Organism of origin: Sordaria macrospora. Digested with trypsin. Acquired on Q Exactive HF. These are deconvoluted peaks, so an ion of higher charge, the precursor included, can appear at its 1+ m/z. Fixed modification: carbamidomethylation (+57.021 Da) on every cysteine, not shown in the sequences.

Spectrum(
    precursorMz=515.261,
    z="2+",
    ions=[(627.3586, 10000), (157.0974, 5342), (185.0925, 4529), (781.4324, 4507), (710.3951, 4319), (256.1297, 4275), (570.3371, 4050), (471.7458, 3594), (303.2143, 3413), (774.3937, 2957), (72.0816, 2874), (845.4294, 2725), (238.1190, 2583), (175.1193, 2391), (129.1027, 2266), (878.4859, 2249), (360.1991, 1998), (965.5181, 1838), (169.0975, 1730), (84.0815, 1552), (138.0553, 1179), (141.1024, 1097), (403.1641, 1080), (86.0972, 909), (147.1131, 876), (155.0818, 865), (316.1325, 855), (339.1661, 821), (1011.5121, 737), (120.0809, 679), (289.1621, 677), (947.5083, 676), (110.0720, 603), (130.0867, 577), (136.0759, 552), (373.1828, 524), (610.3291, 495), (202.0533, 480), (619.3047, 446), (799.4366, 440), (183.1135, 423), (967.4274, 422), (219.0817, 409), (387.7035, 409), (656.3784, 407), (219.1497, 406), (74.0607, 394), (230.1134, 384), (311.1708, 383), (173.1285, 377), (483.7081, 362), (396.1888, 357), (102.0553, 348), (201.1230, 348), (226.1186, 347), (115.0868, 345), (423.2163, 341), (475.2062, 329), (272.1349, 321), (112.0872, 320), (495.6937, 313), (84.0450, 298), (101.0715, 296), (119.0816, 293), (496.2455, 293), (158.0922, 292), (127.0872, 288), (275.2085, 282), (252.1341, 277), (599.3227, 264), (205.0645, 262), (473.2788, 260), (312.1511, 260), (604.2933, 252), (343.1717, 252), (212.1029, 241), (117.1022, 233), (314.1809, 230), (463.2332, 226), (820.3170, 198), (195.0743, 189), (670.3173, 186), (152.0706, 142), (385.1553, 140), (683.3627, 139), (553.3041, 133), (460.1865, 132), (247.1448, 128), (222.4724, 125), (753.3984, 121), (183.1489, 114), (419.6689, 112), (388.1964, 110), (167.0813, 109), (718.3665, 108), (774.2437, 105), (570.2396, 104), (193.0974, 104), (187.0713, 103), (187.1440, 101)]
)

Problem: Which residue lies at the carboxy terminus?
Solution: Arginine (R)

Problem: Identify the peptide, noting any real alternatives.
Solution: SPAM[Oxidation]GPIANR
Match probability: 0.99
Other possibilities: none

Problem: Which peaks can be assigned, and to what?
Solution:
y6	627.36
a2	157.10
b2	185.09
y8-CH4SO	781.43
y7-CH4SO	710.40
b3	256.13
y5	570.34
y9 2+	471.75
y7	774.39
y8	845.43
b3-H2O	238.12
y1	175.12
y9-CH4SO	878.49
y3	360.20
internal PA	169.10
internal PA-CO	141.10
b4	403.16
Imm-L/I	86.10
internal GP	155.08
internal PAM[Oxidation]	316.13
b4-CH4SO	339.17
y2	289.16
y6-NH3	610.33
internal AM[Oxidation]	219.08
y7 2+	387.70
b5-CH4SO	396.19
y8 2+	423.22
y2-NH3	272.13
Imm-R-NH3	112.09
y1-NH3	158.09
internal GP-CO	127.09
internal M[Oxidation]G	205.06
y4	473.28
y3-NH3	343.17
y6 2+	314.18
y9-NH3 2+	463.23
b7	670.32
b4-H2O	385.16
y5-NH3	553.30
b5	460.19
b2-H2O	167.08

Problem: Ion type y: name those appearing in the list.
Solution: y1, y2, y3, y4, y5, y6, y7, y8 and y9.

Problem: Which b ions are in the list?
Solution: b2, b3, b4, b5 and b7.

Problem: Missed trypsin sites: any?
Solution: There are none.